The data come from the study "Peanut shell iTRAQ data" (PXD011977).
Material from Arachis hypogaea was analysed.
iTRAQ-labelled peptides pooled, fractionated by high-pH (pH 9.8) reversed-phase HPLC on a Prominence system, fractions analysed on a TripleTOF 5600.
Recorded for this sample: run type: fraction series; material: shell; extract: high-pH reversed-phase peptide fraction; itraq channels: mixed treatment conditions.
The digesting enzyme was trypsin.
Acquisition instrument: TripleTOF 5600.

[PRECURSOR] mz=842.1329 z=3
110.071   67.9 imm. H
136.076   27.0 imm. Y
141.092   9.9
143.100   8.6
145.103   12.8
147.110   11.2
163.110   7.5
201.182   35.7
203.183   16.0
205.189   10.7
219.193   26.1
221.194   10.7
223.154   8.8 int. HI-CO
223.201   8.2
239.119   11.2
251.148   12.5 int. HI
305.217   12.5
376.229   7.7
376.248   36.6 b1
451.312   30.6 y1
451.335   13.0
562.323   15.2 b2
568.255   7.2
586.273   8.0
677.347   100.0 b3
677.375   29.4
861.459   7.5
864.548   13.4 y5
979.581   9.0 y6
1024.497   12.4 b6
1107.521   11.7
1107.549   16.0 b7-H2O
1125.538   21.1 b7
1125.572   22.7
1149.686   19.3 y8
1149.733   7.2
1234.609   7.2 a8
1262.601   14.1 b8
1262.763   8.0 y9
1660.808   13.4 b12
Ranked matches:
#1 [+304.2054]-AWDPSYTHIGIDVNSIK[+304.2054] (0.99)
Modifications: an iTRAQ 8-plex tag on the N-terminus and an iTRAQ 8-plex tag on K17
Elemental formula: C101[13C]14H178N28[15N]2O33
Calculated mass: 2523.3583 Da
Cleavages seen: 10 of 16
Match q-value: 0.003
Protein: Lectin (Ahy_B09g098987, A0A444XSL0)
Neutral mass: 2523.377 Da
Termini: one end was not made by the enzyme